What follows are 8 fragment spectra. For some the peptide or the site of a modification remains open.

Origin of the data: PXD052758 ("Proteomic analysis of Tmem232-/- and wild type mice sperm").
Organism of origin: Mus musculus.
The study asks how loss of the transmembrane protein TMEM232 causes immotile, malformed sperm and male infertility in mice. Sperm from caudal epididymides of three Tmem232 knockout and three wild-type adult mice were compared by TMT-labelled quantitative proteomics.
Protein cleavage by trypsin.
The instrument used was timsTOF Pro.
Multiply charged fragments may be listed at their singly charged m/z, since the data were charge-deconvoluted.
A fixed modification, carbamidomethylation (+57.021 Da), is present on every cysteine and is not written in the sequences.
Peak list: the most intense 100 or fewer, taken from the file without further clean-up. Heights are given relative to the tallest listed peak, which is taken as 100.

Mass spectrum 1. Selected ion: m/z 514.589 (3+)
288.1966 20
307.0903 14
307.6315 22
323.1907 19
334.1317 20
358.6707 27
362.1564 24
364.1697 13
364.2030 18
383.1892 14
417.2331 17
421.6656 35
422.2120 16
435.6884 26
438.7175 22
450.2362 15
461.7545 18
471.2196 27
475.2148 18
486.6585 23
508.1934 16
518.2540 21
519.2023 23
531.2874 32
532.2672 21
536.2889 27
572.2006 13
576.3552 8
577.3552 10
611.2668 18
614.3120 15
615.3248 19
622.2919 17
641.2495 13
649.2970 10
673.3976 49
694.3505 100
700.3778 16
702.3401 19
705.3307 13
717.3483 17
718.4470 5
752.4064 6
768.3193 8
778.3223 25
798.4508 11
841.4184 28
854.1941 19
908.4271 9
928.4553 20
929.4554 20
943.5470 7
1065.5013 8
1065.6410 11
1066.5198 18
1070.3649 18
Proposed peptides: unidentified

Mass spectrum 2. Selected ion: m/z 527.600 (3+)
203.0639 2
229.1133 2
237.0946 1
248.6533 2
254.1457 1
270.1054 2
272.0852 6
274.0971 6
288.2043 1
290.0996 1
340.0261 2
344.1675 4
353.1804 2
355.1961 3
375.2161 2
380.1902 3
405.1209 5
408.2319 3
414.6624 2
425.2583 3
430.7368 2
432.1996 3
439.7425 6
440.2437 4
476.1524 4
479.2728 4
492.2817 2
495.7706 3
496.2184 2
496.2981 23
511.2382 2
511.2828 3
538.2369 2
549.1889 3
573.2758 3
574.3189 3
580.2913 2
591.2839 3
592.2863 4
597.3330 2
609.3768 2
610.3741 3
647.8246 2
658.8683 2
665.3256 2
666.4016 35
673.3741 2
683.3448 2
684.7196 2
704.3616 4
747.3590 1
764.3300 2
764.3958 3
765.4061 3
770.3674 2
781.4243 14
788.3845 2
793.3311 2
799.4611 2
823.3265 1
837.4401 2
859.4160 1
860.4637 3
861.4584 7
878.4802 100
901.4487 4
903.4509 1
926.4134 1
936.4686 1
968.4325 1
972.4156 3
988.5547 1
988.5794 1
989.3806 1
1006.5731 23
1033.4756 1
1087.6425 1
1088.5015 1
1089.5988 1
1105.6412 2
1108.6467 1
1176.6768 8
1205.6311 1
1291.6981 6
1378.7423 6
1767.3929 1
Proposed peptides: no peptide assigned

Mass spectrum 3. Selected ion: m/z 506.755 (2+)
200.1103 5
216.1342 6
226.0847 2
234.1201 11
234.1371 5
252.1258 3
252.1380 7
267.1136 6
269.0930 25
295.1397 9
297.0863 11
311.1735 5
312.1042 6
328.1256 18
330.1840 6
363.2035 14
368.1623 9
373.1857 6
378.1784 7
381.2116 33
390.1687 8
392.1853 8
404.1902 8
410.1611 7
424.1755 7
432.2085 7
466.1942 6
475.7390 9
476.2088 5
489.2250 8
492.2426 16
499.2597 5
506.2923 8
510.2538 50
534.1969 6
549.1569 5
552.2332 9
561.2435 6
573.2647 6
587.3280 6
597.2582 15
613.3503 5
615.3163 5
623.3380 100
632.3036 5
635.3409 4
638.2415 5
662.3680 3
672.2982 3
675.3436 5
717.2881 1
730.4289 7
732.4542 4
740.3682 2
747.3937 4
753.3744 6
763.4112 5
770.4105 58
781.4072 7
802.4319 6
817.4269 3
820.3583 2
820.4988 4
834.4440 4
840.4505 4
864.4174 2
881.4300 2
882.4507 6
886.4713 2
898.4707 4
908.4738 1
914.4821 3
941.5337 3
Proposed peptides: {"NQFLEFSK": "fairly confident"}
PTMs: none; Matched intensity: 44%
Marked peaks: [(216.1342, "y2-18"), (226.0847, "b2-17"), (363.2035, "y3-18"), (381.2116, "y3"), (492.2426, "y4-18"), (510.2538, "y4"), (623.3380, "y5"), (632.3036, "b5"), (753.3744, "y6-17"), (770.4105, "y6"), (881.4300, "y7-17"), (898.4707, "y7")]

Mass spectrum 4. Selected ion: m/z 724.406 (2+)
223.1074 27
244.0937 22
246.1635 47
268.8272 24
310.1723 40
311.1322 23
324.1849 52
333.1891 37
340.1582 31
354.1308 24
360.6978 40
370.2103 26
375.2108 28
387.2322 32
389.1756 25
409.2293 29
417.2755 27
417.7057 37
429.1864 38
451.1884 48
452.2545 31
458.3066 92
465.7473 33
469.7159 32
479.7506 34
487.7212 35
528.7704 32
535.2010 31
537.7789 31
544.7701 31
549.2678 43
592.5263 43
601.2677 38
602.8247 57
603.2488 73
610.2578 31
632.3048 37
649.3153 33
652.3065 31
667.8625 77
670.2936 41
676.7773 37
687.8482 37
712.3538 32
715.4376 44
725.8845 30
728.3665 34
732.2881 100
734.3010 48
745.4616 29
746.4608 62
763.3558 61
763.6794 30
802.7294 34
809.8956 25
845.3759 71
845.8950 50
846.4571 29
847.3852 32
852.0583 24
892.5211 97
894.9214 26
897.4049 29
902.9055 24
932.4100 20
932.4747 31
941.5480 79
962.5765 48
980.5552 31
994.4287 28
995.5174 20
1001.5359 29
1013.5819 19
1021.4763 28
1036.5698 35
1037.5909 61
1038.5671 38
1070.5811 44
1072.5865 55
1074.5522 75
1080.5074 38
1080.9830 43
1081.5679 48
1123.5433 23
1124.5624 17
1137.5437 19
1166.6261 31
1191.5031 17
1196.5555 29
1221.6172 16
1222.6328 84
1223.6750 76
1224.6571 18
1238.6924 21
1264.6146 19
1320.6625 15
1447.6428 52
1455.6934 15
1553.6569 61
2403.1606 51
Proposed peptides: unknown

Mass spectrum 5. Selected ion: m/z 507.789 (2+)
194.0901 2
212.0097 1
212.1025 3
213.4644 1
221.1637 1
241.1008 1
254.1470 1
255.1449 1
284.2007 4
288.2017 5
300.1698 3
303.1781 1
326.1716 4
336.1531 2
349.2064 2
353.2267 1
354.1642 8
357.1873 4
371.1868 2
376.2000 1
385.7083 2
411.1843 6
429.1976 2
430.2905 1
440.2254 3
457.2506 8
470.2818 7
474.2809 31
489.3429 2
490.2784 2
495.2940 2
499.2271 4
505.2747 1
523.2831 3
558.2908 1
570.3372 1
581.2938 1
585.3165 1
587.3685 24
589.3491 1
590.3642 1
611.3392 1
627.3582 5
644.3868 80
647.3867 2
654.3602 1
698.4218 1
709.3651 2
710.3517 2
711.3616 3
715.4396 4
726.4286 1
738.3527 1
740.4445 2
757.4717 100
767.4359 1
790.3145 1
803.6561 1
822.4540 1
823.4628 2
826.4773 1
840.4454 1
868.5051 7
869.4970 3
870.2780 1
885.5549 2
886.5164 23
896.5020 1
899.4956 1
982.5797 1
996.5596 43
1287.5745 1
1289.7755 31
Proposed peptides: {"QELGLWLR": "confident"}
PTMs: none; Matched intensity: 66%; Protein: Phenylethanolamine N-methyltransferase (Pnmt, P40935)
Marked peaks: [(288.2017, "y2"), (300.1698, "LW internal"), (354.1642, "b3-17"), (371.1868, "b3"), (411.1843, "b4-17"), (457.2506, "y3-17"), (474.2809, "y3"), (523.2831, "b5-18"), (570.3372, "y4-17"), (587.3685, "y4"), (627.3582, "y5-17"), (644.3868, "y5"), (709.3651, "b6-18"), (710.3517, "b6-17"), (740.4445, "y6-17"), (757.4717, "y6"), (822.4540, "b7-18"), (840.4454, "b7"), (868.5051, "y7-18"), (869.4970, "y7-17"), (886.5164, "y7")]

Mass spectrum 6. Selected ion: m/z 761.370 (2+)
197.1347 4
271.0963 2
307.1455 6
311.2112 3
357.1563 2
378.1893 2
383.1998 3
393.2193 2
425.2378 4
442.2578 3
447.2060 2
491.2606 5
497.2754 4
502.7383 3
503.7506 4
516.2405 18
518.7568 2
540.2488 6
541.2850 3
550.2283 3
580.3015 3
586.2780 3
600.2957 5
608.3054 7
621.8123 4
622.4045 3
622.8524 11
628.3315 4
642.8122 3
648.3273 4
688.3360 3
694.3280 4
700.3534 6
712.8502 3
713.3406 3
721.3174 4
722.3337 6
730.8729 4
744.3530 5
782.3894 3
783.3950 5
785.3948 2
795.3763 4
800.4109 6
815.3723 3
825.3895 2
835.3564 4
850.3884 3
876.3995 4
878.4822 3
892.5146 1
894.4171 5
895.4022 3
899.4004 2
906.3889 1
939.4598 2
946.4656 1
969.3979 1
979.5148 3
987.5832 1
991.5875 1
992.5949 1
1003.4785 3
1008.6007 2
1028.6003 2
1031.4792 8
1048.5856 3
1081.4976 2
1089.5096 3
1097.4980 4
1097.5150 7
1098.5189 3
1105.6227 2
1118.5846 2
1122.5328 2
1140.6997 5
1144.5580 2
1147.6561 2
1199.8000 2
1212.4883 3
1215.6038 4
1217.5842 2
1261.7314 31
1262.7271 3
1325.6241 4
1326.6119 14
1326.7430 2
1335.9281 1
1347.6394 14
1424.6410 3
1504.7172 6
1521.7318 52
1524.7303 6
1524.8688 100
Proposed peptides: unidentified

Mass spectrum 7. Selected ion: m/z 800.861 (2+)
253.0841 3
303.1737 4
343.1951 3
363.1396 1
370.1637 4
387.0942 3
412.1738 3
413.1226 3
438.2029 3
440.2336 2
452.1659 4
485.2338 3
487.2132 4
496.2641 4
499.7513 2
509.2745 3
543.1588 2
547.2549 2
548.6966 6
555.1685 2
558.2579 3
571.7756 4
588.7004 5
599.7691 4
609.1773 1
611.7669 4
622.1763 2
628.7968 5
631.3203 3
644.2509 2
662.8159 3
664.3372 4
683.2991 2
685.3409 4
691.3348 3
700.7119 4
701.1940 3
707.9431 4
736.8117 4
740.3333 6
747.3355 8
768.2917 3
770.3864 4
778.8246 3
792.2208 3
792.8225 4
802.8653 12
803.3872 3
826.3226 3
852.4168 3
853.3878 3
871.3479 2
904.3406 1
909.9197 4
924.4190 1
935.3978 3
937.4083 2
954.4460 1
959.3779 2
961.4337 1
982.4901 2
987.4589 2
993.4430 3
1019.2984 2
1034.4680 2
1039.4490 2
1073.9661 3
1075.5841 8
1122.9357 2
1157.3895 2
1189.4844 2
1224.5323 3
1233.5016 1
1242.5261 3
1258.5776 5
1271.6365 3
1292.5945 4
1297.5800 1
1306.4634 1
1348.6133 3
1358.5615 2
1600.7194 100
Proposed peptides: {"HDGKEVDEGAWETK": "leaning"}
Marked peaks: [(438.2029, "b4"), (691.3348, "y6"), (935.3978, "y8"), (1034.4680, "y9"), (1224.5323, "b11"), (1348.6133, "y12")]

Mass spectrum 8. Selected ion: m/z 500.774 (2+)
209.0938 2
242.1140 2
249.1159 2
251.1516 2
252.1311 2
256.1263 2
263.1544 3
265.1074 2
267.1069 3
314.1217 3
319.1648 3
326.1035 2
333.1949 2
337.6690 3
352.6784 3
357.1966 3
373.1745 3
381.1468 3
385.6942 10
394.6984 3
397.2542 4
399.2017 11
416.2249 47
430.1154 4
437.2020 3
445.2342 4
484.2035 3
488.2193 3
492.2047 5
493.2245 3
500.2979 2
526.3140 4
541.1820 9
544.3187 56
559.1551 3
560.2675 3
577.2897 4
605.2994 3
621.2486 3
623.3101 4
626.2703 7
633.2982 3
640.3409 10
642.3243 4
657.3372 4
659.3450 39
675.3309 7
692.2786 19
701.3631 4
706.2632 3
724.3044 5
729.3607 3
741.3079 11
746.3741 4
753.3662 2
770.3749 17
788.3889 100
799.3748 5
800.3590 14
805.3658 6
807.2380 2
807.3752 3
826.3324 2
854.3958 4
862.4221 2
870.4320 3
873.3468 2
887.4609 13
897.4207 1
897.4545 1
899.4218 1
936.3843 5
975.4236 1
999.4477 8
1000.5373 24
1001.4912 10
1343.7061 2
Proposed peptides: {"LVEDKPGSR": "fairly confident"}
PTMs: none; Matched intensity: 57%; Protein: Serine/arginine-rich splicing factor 4 (Srsf4, Q8VE97)
Marked peaks: [(242.1140, "PGS internal"), (373.1745, "EDK internal"), (385.6942, "y7-18^2"), (394.6984, "y7^2"), (399.2017, "y4-17"), (416.2249, "y4"), (526.3140, "y5-18"), (544.3187, "y5"), (642.3243, "y6-17"), (659.3450, "y6"), (770.3749, "y7-18"), (788.3889, "y7"), (870.4320, "y8-17"), (887.4609, "y8"), (1000.5373, "precursor")]